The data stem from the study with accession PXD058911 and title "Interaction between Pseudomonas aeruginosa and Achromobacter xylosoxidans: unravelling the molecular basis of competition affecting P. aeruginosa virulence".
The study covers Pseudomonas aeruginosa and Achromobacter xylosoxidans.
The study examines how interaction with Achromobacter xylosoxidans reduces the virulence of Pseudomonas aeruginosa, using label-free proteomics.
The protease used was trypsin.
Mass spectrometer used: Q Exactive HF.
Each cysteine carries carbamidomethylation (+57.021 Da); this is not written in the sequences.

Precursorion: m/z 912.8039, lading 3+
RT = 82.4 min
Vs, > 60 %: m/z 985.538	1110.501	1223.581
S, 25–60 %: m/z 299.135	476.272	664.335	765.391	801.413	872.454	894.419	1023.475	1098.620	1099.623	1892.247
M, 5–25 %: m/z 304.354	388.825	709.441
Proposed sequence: KAMLEDIAILTGGTVISEETGMSLEK 90%
Mods: none; Chemical formula: C117H202N28O42S2; Calculated mass: 2735.3973 Da; Precursor mass error: -2.7 ppm; Intensity explained: 82%; Backbone bonds with an ion: 11 of 25; Protein: Chaperonin GroEL (groL, A0A2T5CXS4); Order taken from the database: K1-I7, T11-V15, G21-M22, S23-K26
Fragment matches: 1223.581 y(11), 1110.501 y(10), 985.538 b(9), 476.272 y(4), 664.335 y(6), 1023.475 y(9), 801.413 b(7), 872.454 b(8), 765.391 y(7), 894.419 y(8), 1099.623 b(10) isotope, 1098.620 b(10)